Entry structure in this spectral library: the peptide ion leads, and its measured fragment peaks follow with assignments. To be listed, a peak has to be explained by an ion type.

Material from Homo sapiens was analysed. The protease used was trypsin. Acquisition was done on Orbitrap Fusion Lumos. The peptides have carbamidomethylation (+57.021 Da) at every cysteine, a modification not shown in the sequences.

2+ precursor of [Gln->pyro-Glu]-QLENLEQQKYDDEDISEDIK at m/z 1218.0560
x=260.197 y=0.90 = y(2); x=354.171 y=0.35 = b(3); x=375.219 y=0.59 = y(3); x=468.209 y=0.88 = b(4); x=581.294 y=0.99 = b(5)
x=591.293 y=0.46 = y(5); x=704.380 y=0.61 = y(6); x=819.415 y=0.44 = y(7); x=948.455 y=0.45 = y(8); x=949.455 y=0.47 = y(8) 13C
x=1178.507 y=0.51 = y(10); x=1209.551 y=0.53 = precursor-NH3 2+; x=1341.582 y=1.00 = y(11); x=1469.648 y=0.46 = y(12)
Est. probability: 0.99

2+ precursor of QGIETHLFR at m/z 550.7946
x=110.070 y=0.09 = Imm-H; x=120.080 y=0.06 = Imm-F; x=143.117 y=0.07 = int(GI-CO); x=158.092 y=0.07 = a(2); x=168.076 y=0.17 = b(2)-H2O
x=169.061 y=0.04 = b(2)-NH3; x=171.112 y=0.03 = int(GI); x=175.118 y=0.25 = y(1); x=186.086 y=0.11 = b(2); x=223.154 y=0.05 = int(HL-CO)
x=251.149 y=0.05 = int(HL); x=281.160 y=0.05 = b(3)-H2O; x=282.144 y=0.08 = b(3)-NH3; x=286.668 y=0.07 = y(4) 2+; x=299.171 y=0.08 = b(3)
x=322.187 y=0.24 = y(2); x=337.192 y=0.10 = y(5) 2+; x=392.706 y=0.06 = y(6)-H2O 2+; x=410.202 y=0.05 = b(4)-H2O; x=435.270 y=0.23 = y(3)
x=541.790 y=0.74 = precursor-H2O 2+; x=542.286 y=1.00 = precursor-NH3 2+; x=572.329 y=0.29 = y(4); x=649.297 y=0.10 = b(6)-NH3; x=673.377 y=0.32 = y(5)
x=762.380 y=0.06 = b(7)-NH3; x=784.402 y=0.08 = y(6)-H2O; x=802.418 y=0.42 = y(6); x=915.504 y=0.18 = y(7); x=972.526 y=0.13 = y(8)
Est. probability: 0.99

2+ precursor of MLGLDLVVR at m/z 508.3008
x=104.053 y=0.12 = Imm-M; x=175.118 y=0.06 = y(1); x=217.137 y=0.77 = a(2); x=245.132 y=0.13 = b(2); x=302.154 y=0.08 = b(3)
x=373.251 y=0.02 = y(3); x=486.341 y=0.13 = y(4); x=601.366 y=0.16 = y(5); x=714.450 y=0.07 = y(6); x=771.471 y=1.00 = y(7)
x=884.553 y=0.25 = y(8)
Est. probability: 0.99